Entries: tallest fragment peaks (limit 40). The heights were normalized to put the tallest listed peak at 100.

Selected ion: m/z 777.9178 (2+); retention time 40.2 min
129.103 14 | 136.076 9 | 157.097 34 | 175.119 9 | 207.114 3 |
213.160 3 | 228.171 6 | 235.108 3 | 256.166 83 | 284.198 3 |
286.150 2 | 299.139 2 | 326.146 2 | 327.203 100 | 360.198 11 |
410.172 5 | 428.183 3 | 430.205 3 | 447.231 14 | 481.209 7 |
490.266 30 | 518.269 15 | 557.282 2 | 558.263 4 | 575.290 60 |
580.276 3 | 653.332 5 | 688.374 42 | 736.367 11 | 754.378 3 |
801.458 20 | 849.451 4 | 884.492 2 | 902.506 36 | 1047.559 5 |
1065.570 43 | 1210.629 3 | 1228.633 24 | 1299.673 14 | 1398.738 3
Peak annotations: a1 = 129.10, immonium Y = 136.08, b1 = 157.10, y1 = 175.12, AY-CO internal = 207.11, a2 = 228.17, AY internal = 235.11, b2 = 256.17, LIG internal = 284.20, y2-NH3 = 286.15, b3 = 327.20, y3 = 360.20, YYT-H2O internal = 410.17, YYT internal = 428.18, y4-NH3 = 430.21, y4 = 447.23, b4 = 490.27, y5 = 518.27, y6-H2O = 557.28, y6-NH3 = 558.26, y6 = 575.29, b5 = 653.33, y7 = 688.37, b6-H2O = 736.37, b6 = 754.38, y8 = 801.46, b7-H2O = 849.45, y9-H2O = 884.49, y9 = 902.51, y10-H2O = 1047.56, y10 = 1065.57, y11-H2O = 1210.63, y11 = 1228.63, y12 = 1299.67, y13 = 1398.74
Shortlist:
* (carb)-LVAYYTLIGASGQR (0.90)
PTMs: carbamylation on the N-terminus; Elemental formula: C70H111N19O21; Intensity explained: 97%; Bonds covered: 12 of 13; Source protein: Complement C3 (C3, P01024); Species: Homo sapiens; Residues whose order the peaks leave open: G12-Q13

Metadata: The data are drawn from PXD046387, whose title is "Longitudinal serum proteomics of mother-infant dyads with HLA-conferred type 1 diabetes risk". Sample species: Homo sapiens. Serum diluted in 8 M urea, reduced (DTT), alkylated (IAA), trypsin digested, SepPak desalted; 500 ng on EASY-nLC 1200 with 40 cm C18 column, Q Exactive HF, data-dependent top-15 HCD. Experimental condition: material: serum; clinical group: HLA-conferred type 1 diabetes risk. The protease here was trypsin. Acquisition: HCD on Q Exactive HF.